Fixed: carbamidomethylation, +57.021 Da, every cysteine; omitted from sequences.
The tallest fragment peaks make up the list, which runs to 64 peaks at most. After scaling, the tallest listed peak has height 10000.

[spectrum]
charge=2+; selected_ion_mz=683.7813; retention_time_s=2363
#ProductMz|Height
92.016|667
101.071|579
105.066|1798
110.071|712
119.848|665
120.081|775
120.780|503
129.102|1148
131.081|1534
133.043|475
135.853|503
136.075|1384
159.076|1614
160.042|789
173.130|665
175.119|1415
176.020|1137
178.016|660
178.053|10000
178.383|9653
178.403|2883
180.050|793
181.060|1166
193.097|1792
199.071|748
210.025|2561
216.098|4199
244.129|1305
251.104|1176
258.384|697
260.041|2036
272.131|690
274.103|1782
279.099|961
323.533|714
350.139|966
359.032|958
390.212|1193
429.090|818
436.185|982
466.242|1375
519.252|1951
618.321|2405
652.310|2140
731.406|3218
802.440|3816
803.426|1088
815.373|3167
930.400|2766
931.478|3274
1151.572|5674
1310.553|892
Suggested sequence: SADYDYGESGFR, probability 99%
PTMs: none
Molecular formula: C59H79N15O23
Monoisotopic mass: 1365.5473 Da
Precursor error: +0.5 ppm
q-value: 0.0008
Protein match: Filaggrin (FLG, P20930)
Position in protein: 3981-3992
Specificity: one end was not made by the enzyme
Fragment annotation: F immonium at 120.081, a2 at 131.081, Y immonium at 136.075, b2 at 159.076, y1 at 175.119, b3 at 274.103, y4 at 466.242, y6 at 652.310, y7 at 815.373, y8 at 930.400

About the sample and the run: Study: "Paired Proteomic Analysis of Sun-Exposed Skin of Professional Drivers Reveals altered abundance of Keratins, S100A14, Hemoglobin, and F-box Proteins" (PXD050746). Origin (species): Homo sapiens. Sample conditions: material: facial skin (microdermabrasion sample). For digestion, trypsin was used. Which instrument and fragmentation? Orbitrap Fusion Lumos and HCD.